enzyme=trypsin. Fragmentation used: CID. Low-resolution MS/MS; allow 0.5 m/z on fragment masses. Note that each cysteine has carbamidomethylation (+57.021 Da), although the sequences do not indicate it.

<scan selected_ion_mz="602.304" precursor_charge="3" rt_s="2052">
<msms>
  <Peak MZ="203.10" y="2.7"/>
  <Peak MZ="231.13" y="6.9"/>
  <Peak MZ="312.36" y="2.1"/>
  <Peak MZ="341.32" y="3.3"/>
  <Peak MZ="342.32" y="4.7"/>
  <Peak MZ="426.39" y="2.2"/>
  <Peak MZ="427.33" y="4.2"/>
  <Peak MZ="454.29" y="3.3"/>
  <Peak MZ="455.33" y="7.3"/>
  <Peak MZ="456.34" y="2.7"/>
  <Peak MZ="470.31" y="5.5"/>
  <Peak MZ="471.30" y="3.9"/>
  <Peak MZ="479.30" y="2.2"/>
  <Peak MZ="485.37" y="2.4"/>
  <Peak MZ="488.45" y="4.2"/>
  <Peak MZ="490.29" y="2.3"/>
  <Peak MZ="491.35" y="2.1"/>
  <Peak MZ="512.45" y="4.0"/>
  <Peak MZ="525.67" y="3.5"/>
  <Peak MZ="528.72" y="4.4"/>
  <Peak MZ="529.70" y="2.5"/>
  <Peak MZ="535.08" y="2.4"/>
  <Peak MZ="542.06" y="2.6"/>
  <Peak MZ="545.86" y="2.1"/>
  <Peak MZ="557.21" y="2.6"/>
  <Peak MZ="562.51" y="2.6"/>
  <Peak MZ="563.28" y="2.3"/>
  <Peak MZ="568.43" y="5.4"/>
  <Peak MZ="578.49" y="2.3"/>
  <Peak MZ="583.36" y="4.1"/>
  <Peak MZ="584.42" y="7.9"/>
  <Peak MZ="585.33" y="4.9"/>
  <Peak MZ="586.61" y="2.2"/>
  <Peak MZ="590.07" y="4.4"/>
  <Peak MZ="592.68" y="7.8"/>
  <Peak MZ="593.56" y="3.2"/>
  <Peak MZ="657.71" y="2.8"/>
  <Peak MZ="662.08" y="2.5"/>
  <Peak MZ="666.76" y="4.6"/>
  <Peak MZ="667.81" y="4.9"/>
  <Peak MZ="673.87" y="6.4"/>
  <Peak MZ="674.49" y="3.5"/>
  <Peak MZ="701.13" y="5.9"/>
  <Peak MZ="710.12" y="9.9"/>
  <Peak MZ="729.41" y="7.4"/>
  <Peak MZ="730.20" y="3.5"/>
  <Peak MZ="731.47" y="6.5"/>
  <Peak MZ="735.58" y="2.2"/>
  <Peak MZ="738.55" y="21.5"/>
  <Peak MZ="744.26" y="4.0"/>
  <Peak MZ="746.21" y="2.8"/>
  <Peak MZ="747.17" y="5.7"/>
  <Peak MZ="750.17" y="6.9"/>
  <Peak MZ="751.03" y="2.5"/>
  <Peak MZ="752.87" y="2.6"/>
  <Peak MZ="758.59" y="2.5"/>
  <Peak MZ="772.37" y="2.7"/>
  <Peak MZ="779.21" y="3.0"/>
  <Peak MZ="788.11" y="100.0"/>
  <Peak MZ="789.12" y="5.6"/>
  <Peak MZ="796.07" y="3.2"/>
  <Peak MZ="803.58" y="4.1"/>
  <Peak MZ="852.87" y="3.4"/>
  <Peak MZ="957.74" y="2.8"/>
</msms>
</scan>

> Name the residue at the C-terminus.
Lysine, K.

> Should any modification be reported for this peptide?
No modifications to list.

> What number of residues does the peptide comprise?
Number of residues: 15.

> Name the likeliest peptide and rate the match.
TEVEMKEQVQEVLDK 0.99

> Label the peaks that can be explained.
203.10  a2
231.13  b2
731.47  y6
738.55  y12++
788.11  y13++

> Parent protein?
Putative nitrogen fixation protein YutI (yutI, O32119), residues 35 to 49 (shared; other genes: 1).